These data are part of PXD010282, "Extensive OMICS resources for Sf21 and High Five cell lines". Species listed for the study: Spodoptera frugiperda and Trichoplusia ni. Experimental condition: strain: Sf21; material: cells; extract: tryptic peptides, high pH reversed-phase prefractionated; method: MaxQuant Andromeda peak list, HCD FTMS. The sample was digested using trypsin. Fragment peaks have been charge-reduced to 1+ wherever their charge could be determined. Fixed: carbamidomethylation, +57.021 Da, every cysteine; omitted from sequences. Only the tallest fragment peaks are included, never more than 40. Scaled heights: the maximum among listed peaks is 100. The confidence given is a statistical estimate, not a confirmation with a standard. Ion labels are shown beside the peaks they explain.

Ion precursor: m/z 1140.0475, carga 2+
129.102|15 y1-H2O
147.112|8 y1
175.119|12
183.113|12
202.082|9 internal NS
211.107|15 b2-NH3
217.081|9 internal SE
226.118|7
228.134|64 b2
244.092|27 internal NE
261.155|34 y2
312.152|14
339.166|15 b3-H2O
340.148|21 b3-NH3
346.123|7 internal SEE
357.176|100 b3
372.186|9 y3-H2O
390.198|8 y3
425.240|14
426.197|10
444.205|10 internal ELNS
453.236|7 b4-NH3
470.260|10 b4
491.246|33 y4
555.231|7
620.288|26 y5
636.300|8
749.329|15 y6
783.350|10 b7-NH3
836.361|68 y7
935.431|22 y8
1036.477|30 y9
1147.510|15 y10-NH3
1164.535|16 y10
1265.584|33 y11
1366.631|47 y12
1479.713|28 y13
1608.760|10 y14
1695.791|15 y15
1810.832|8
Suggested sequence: LNELNSELTTQTVSEETENK - 99%
Bond coverage: 18 of 19; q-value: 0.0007; Residues the ladder does not order: L1-N2